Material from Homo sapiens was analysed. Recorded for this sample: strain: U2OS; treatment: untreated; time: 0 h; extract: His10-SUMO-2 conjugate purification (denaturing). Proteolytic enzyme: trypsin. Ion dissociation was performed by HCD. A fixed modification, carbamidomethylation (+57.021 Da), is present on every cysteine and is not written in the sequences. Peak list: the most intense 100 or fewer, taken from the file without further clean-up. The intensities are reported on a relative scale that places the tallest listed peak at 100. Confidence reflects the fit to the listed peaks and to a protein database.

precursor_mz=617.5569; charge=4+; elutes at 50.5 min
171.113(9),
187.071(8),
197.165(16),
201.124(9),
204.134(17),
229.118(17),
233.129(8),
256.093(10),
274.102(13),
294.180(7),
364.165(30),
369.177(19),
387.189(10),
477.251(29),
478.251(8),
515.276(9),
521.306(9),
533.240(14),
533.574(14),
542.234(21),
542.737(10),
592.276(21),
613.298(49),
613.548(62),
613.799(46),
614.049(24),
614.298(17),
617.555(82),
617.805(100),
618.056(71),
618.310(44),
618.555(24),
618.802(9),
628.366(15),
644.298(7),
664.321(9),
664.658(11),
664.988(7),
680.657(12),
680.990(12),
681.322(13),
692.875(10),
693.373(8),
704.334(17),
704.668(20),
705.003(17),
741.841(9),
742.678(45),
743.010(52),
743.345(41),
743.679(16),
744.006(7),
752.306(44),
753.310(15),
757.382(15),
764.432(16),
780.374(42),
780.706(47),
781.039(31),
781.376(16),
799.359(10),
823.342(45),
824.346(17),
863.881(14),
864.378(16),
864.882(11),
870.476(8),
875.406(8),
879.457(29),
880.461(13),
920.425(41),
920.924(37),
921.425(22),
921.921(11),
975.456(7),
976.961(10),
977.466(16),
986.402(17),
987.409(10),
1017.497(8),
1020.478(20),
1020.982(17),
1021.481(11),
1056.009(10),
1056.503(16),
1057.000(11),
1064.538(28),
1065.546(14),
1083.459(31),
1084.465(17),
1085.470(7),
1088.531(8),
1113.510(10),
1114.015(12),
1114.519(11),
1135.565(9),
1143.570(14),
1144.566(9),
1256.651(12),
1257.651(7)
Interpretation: KLDASILEDRDKPYACDICGK
Estimated confidence: secure
Mods: only the fixed ones; Share of listed intensity explained: 84%; Bond coverage: 18 of 20; Source protein: Zinc finger protein ubi-d4 (DPF2, Q92785); Position in protein: 196-216; Protein's organism: Homo sapiens; Observed mass: 2466.198 Da
Fragment matches: 187.071 internal-DA, 201.124 internal-SI, 204.134 y2, 229.118 internal-LD, 256.093 internal-DAS-H2O, 274.102 internal-DAS, 364.165 y3, 387.189 internal-LDAS, 477.251 y4, 478.251 y4 13C, 515.276 b5, 533.240 y13^3+, 533.574 y13^3+ 13C, 542.234 y9^2+, 542.737 y9^2+ 13C, 592.276 y5, 613.298 parent-NH3^4+, 613.548 parent-NH3^4+ 13C, 613.799 parent-NH3^4+ 13C2, 614.049 parent-NH3^4+ 13C3, 617.555 parent^4+, 617.805 parent^4+ 13C, 618.056 parent^4+ 13C2, 618.310 parent^4+ 13C3, 628.366 b6, 664.321 b17^3+, 664.658 b17^3+ 13C, 664.988 b17^3+ 13C2, 680.657 y17^3+, 680.990 y17^3+ 13C, 681.322 y17^3+ 13C2, 692.875 b12^2+, 693.373 b12^2+ 13C, 704.334 y18^3+, 704.668 y18^3+ 13C, 705.003 y18^3+ 13C2, 741.841 y12^2+, 742.678 y19^3+, 743.010 y19^3+ 13C, 743.345 y19^3+ 13C2, 743.679 y19^3+ 13C3, 752.306 y6, 753.310 y6 13C, 780.374 y20^3+, 780.706 y20^3+ 13C, 781.039 y20^3+ 13C2, 781.376 y20^3+ 13C3, 799.359 y13^2+, 823.342 y7, 824.346 y7 13C, 863.881 y14^2+, 864.378 y14^2+ 13C, 864.882 y14^2+ 13C2, 920.425 y15^2+, 920.924 y15^2+ 13C, 921.425 y15^2+ 13C2, 921.921 y15^2+ 13C3, 976.961 y16^2+, 977.466 y16^2+ 13C, 986.402 y8, 987.409 y8 13C, 1020.478 y17^2+, 1020.982 y17^2+ 13C, 1021.481 y17^2+ 13C2, 1056.009 y18^2+, 1056.503 y18^2+ 13C, 1057.000 y18^2+ 13C2, 1083.459 y9, 1084.465 y9 13C, 1085.470 y9 13C2, 1113.510 y19^2+, 1114.015 y19^2+ 13C, 1114.519 y19^2+ 13C2, 1256.651 b11, 1257.651 b11 13C